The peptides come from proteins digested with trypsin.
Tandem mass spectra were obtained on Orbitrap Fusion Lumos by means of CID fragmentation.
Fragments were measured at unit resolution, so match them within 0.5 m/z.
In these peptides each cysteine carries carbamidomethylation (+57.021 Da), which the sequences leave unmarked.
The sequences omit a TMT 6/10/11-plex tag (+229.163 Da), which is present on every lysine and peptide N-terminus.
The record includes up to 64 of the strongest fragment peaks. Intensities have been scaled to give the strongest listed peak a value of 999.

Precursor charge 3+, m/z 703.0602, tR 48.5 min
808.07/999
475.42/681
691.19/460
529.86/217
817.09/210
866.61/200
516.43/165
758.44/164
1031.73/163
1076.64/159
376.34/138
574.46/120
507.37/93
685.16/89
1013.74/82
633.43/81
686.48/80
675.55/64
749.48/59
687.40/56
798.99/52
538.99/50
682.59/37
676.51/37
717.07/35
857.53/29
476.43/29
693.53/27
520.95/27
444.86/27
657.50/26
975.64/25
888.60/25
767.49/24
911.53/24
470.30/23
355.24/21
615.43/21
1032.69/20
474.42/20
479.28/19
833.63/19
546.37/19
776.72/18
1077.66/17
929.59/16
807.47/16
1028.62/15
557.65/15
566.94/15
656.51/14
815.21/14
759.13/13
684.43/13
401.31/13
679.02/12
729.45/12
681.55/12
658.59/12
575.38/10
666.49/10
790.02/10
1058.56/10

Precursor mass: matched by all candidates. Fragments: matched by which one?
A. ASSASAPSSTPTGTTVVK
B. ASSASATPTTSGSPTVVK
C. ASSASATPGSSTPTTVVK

A, ASSASAPSSTPTGTTVVK.

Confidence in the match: 99%
What each peak is: 376.34 -> y1, 475.42 -> y2, 476.43 -> y2 M+1, 516.43 -> y8++, 529.86 -> b10-H2O++, 538.99 -> b10++, 574.46 -> y3, 575.38 -> y3 M+1, 615.43 -> b5-H2O, 633.43 -> b5, 675.55 -> y4, 676.51 -> y4 M+1, 686.48 -> b6-H2O, 693.53 -> y12-H2O++, 717.07 -> b14++, 758.44 -> b15-H2O++, 767.49 -> b15++, 808.07 -> b16-H2O++ or y15-H2O++, 817.09 -> y15++ or b16++, 857.53 -> b17-H2O++, 866.61 -> b17++, 888.60 -> b8, 975.64 -> b9, 1013.74 -> y8-H2O, 1031.73 -> y8, 1032.69 -> y8 M+1, 1076.64 -> b10, 1077.66 -> b10 M+1